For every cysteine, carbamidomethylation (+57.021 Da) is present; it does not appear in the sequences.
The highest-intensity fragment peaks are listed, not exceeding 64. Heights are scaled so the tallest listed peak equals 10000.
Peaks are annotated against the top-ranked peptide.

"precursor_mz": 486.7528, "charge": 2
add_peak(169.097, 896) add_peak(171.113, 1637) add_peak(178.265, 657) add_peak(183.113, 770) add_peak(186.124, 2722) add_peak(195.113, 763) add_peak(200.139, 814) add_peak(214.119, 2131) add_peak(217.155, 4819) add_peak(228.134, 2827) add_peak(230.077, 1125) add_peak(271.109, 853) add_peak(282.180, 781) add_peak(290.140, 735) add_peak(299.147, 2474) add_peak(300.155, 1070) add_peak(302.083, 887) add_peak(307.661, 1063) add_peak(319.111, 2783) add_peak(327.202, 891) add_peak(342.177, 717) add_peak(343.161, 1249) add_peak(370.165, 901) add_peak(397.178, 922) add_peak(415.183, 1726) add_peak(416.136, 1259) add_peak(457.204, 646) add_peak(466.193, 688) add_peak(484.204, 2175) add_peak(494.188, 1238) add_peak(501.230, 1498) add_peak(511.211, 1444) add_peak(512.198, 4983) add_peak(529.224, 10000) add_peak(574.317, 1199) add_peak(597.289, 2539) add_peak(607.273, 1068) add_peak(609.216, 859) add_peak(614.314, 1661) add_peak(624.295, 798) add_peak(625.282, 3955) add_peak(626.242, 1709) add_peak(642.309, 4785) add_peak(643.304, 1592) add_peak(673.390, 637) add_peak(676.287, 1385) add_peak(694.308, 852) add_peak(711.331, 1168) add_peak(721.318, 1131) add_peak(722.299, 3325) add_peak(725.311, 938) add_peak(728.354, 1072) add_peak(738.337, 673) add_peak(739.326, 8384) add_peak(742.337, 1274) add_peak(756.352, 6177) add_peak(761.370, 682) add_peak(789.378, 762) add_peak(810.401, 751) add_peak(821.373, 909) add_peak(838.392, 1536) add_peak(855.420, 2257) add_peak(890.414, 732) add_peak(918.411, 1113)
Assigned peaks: a2 = 200.139, b2 = 228.134, b3 = 327.202, a6 = 614.314, b6-H2O = 624.295, b6-NH3 = 625.282, b6 = 642.309, b7-H2O = 711.331, y7-NH3 = 728.354
Candidate: NLVEDASPK
Estimated confidence: 0.80
Lower-ranked matches: other, 0.20
Neutral mass: 971.491 Da

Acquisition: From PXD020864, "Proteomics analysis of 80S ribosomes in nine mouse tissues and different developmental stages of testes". The sample was obtained from Mus musculus. Conditions of this sample: material: liver; time: adult; extract: 80S ribosome (monosome) proteins. Proteins were digested with trypsin. For these measurements the instrument was Orbitrap Fusion Lumos and fragmentation was done by HCD.